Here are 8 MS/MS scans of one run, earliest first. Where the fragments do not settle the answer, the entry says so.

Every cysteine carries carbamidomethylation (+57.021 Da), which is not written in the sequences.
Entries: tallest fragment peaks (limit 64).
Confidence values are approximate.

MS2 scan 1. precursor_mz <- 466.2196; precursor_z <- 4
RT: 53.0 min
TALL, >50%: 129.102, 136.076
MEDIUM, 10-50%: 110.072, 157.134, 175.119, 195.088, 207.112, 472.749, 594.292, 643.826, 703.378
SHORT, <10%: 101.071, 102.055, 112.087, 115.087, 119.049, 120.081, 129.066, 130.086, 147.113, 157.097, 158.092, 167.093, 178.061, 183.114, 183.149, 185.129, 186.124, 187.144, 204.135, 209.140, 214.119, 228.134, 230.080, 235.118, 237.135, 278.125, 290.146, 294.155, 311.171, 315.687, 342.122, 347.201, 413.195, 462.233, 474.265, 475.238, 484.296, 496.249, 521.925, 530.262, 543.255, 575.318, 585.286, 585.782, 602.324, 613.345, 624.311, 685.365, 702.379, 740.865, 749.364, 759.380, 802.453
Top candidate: AYM(ox)GHVQDNAEEAVRR - confident
Measured neutral mass: 1860.849 Da
Fragment matches: 175.12 y1 +R; 315.69 y5^2; 472.75 y8^2 +NAE; 530.26 y9^2 +D; 594.29 y10^2 +Q; 643.83 y11^2 +V; 475.24 y12^3 +H; 740.87 y13^2 +G; 543.26 y14^3 +M(ox); 158.09 y1-NH3; 484.30 y4-NH3; 613.35 y5-NH3; 585.29 y10-H2O^2; 585.78 y10-NH3^2; 207.11 a2; 167.09 int GH-CO; 195.09 int GH; 209.14 int HV-CO; 228.13 int VQ; 237.14 int HV; 294.16 int GHV; 342.12 int M(ox)GH; 101.07 imm Q; 102.06 imm E; 110.07 imm H; 112.09 imm R-NH3; 136.08 imm Y

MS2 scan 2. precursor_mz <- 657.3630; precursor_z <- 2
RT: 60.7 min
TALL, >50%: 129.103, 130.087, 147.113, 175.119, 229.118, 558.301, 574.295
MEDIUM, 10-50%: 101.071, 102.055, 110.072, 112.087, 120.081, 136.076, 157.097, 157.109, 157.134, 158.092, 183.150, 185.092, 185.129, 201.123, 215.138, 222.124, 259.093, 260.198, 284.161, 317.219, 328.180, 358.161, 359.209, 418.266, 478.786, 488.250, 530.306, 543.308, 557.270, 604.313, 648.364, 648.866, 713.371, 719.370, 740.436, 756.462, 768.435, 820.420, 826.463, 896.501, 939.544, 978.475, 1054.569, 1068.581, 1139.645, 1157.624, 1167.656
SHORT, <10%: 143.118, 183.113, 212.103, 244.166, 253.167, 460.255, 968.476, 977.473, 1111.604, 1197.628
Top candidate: VEEILRPSSQR - probable
Measured neutral mass: 1312.711 Da
Fragment matches: 175.12 y1 +R; 574.30 y5; 478.79 y8^2 +ILR; 543.31 y9^2 +E; 229.12 b2 +VE; 358.16 b3 +E; 740.44 b6 +ILR; 157.11 y1-H2O; 158.09 y1-NH3; 557.27 y5-NH3; 713.37 y6-NH3; 939.54 y8-NH3; 1068.58 y9-NH3; 1197.63 y10-NH3; 201.12 a2; 648.36 precursor-H2O^2; 101.07 imm Q; 102.06 imm E; 112.09 imm R-NH3; 648.87 precursor-H2O^2+i
Probable second peptide in the scan: RSVSQPLQTGIK (2+, m/z 657.38): 147.11 y1; 260.20 y2; 317.22 y3; 418.27 y4; 558.30 b5; 756.46 y7; 768.44 b7; 896.50 b8; 1054.57 b10; 1167.66 b11

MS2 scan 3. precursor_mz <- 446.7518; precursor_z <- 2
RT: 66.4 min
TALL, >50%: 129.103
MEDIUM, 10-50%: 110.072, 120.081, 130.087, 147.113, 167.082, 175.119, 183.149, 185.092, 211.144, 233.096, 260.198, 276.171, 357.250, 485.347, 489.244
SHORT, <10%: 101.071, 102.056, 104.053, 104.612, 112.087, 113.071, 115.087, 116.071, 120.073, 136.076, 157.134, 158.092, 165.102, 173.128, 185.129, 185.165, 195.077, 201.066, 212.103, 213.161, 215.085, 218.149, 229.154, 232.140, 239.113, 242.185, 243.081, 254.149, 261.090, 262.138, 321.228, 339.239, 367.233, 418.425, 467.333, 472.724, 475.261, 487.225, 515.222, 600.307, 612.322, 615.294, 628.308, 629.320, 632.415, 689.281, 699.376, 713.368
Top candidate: EMFKPLK - confident
Measured neutral mass: 891.489 Da
Fragment matches: 147.11 y1 +K; 260.20 y2 +L; 357.25 y3 +P; 485.35 y4 +K; 632.42 y5 +F; 261.09 b2 +EM; 129.10 y1-H2O; 130.09 y1-NH3; 242.19 y2-H2O; 339.24 y3-H2O; 467.33 y4-H2O; 243.08 b2-H2O; 615.29 b5-H2O; 102.06 a1; 233.10 a2; 104.05 imm M; 120.08 imm F

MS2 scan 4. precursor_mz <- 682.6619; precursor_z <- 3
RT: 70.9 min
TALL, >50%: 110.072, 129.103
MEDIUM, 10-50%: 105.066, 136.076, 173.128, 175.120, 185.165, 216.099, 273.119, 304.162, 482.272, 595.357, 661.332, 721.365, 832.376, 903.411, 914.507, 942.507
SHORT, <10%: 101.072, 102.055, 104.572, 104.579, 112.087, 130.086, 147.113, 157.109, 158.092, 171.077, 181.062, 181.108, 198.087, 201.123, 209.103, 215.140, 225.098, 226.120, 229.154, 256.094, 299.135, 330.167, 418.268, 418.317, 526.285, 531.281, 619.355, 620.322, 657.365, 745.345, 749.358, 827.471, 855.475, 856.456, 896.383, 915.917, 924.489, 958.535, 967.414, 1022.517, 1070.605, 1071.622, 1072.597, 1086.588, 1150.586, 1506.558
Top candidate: RPVEIPYSHASM(ox)QTEER - confident
Measured neutral mass: 2044.964 Da
Fragment matches: 175.12 y1 +R; 304.16 y2 +E; 896.38 y7; 967.41 y8 +A; 482.27 b4; 595.36 b5 +I; 855.48 b7 +PY; 942.51 b8 +S; 157.11 y1-H2O; 158.09 y1-NH3; 745.35 y6-CH4SO; 832.38 y7-CH4SO; 924.49 b8-H2O; 531.28 b9-H2O^2; 914.51 a8; 661.33 precursor-CH4SO^3; 101.07 imm Q; 102.06 imm E; 110.07 imm H; 112.09 imm R-NH3; 136.08 imm Y

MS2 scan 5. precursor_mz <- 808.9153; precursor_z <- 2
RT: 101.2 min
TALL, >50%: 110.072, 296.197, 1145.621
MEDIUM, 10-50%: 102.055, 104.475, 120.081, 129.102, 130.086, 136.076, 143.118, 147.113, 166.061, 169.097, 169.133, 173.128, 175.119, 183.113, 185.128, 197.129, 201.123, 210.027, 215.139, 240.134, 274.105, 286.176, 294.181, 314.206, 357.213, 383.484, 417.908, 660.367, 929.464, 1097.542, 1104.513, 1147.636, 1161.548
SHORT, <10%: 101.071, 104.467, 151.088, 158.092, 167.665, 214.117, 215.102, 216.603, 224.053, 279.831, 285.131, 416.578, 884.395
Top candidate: VTLAAGGAGGM(ox)GNIHFK - probable
Measured neutral mass: 1615.816 Da
Fragment matches: 147.11 y1 +K; 294.18 y2 +F; 1161.55 y12; 201.12 b2 +VT; 314.21 b3 +L; 129.10 y1-H2O; 130.09 y1-NH3; 1097.54 y12-CH4SO; 183.11 b2-H2O; 296.20 b3-H2O; 173.13 a2; 286.18 int TLA; 357.21 int TLAA; 110.07 imm H; 120.08 imm F

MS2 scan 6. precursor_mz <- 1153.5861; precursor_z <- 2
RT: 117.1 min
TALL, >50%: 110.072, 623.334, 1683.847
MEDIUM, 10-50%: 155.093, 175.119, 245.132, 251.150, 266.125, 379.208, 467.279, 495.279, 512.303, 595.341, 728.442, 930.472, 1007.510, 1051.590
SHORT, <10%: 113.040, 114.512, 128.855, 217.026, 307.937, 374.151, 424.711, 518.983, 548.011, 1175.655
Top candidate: IMIHQPSGGAQGQASDIQIQAR - possible
Measured neutral mass: 2305.158 Da
Fragment matches: 175.12 y1 +R; 728.44 y6; 1683.85 y17; 245.13 b2 +IM; 495.28 b4 +IH; 623.33 b5 +Q; 467.28 a4; 595.34 a5; 251.15 int IH; 266.13 int HQ; 379.21 int IHQ; 110.07 imm H

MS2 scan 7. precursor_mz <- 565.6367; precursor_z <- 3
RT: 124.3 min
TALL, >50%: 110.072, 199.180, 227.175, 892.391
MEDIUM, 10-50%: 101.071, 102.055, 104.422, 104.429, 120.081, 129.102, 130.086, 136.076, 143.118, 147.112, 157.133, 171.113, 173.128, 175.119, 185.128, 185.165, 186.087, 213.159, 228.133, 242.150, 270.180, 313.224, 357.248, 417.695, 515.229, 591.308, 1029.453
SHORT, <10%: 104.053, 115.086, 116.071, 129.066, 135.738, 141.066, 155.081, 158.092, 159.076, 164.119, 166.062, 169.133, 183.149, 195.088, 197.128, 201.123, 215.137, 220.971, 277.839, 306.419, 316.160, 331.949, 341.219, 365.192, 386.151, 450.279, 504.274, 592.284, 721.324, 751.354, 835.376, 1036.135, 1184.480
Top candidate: LLVLGAVHGNEVCGTR - probable
Measured neutral mass: 1693.888 Da
Fragment matches: 175.12 y1 +R; 592.28 y5; 721.32 y6 +E; 835.38 y7 +N; 892.39 y8 +G; 1029.45 y9 +H; 515.23 y9^2; 227.18 b2 +LL; 158.09 y1-NH3; 316.16 y3-NH3; 199.18 a2; 101.07 int GA-CO; 129.07 int GA; 141.07 int GT-H2O; 143.12 int LG-CO; 159.08 int GT; 171.11 int LG; 185.17 int LV-CO; 195.09 int HG; 213.16 int LV; 228.13 int GAV; 242.15 int LGA; 270.18 int VLG; 341.22 int VLGA; 365.19 int GAVH; 102.06 imm E; 110.07 imm H

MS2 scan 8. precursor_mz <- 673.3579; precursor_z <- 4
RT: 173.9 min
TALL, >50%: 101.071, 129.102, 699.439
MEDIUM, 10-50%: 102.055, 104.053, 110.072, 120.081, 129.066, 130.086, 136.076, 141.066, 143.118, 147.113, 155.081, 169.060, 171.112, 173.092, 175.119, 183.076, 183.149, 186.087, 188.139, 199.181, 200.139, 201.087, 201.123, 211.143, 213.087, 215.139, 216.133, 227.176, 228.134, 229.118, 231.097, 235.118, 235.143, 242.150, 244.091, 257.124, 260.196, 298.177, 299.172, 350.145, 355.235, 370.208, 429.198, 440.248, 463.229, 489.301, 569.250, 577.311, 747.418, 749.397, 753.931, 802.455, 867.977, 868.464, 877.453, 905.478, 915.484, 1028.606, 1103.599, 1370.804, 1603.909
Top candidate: LGQAETENLMPHDLINSKPISAAIK - probable
Measured neutral mass: 2689.402 Da
Fragment matches: 147.11 y1 +K; 260.20 y2 +I; 489.30 y5 +SAA; 699.44 y7 +PI; 1028.61 y10 +NSK; 753.93 y14^2; 1603.91 y15 +P; 802.46 y15^2; 867.98 y16^2 +M; 171.11 b2 +LG; 299.17 b3 +Q; 370.21 b4 +A; 129.10 y1-H2O; 130.09 y1-NH3; 143.12 a2; 257.12 int GQA; 298.18 int PIS; 350.15 int PHD; 440.25 int PISAA; 463.23 int PHDL; 101.07 imm Q; 102.06 imm E; 104.05 imm M; 110.07 imm H

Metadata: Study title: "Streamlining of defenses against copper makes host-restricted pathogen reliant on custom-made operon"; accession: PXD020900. The sample was prepared from Bordetella bronchiseptica. Sample details: material: cells; medium: Stainer-Scholte medium. The digesting enzyme was trypsin. Spectra were acquired on Q Exactive.